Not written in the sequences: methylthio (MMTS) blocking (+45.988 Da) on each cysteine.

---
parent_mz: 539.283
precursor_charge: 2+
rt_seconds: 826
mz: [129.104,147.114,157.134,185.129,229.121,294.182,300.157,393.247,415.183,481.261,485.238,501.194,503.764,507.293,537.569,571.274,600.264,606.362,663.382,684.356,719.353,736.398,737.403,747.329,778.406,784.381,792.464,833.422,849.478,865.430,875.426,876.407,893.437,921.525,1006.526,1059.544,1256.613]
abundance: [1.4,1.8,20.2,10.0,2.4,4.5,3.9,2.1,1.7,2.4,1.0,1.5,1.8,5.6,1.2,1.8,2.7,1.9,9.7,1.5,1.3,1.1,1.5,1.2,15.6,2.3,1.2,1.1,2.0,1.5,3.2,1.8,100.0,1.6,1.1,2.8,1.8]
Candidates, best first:
1. AIDDGVNVFK	99%
Mods: none
Chemical formula: C48H76N12O16
Theoretical neutral mass: 1076.5502 Da
Intensity explained: 88%
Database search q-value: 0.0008
From protein: CCT-theta (Tb10.6k15.2330, Q38AE5)
Marked peaks:
ion	m/z
y1	147.114
y2	294.182
y3	393.247
y4	507.293
y5	606.362
y6	663.382
y7	778.406
y8	893.437
y9	1006.526
y9++	503.764
b2	185.129
b3	300.157
b4	415.183
b6	571.274
b8	784.381
y1-H2O	129.104
y8-H2O	875.426
y8-NH3	876.407
a2	157.134
internal-ID	229.121

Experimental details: This sample is of Trypanosoma brucei origin. Conditions of this sample: strain: procyclic form; material: cells; genotype: N-terminal BioID2 fusion of TbUnc119 (3HA-BioID2-TbUnc119), cumate-inducible; treatment: proximity biotinylation bait: TbUnc119; extract: streptavidin affinity-purified biotinylated proteins, on-bead trypsin digest. The sample was digested using trypsin. Mass spectrometer: TripleTOF 5600.